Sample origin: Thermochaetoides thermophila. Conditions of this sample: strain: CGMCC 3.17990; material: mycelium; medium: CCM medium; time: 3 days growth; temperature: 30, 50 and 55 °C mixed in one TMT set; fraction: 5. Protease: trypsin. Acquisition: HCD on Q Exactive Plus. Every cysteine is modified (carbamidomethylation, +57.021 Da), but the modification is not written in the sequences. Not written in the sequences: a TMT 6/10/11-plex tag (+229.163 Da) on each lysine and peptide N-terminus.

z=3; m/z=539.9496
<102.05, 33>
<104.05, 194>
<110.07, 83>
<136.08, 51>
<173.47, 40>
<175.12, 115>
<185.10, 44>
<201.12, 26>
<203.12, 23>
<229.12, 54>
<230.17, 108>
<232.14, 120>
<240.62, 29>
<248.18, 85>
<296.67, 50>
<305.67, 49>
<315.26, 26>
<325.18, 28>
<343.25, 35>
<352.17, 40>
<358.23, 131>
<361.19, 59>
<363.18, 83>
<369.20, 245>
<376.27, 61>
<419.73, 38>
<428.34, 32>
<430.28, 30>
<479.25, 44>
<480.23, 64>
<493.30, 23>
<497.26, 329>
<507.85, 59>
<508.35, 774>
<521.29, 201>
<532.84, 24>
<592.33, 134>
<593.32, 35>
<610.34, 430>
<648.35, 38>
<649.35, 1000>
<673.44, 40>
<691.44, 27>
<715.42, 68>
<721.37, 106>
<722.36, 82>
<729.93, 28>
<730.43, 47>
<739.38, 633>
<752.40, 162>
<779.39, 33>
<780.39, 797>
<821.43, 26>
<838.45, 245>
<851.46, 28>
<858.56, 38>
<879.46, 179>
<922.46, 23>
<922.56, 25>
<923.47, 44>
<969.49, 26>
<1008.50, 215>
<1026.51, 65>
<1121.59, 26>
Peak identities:
| m/z | ion |
|---|---|
| 175.12 | y1 +R |
| 232.14 | y2 +G |
| 369.20 | y3 +H |
| 185.10 | y3(2+) |
| 497.26 | y4 +Q |
| 610.34 | y5 +L |
| 305.67 | y5(2+) |
| 739.38 | y6 +E |
| 838.45 | y7 +V |
| 419.73 | y7(2+) |
| 969.49 | y8 +M |
| 1026.51 | y9 +G |
| 358.23 | b1 +Q |
| 521.29 | b2 +Y |
| 592.33 | b3 +A |
| 649.35 | b4 +G |
| 780.39 | b5 +M |
| 879.46 | b6 +V |
| 1008.50 | b7 +E |
| 1121.59 | b8 +L |
| 722.36 | b11(2+) +QHG |
| 352.17 | y3-NH3 |
| 479.25 | y4-H2O |
| 480.23 | y4-NH3 |
| 240.62 | y4-NH3(2+) |
| 721.37 | y6-H2O |
| 361.19 | y6-H2O(2+) |
| 821.43 | y7-NH3 |
| 493.30 | a2 |
| 752.40 | a5 |
| 851.46 | a6 |
| 201.12 | VE-CO internal |
| 229.12 | VE internal |
| 102.05 | E immonium |
| 104.05 | M immonium |
| 110.07 | H immonium |
| 136.08 | Y immonium |
| 230.17 | tag ion |
Best match: QYAGMVELQHGR
Est. probability: 0.99
Other contenders: none
Organism: Chaetomium thermophilum
Observed mass: 1616.827 Da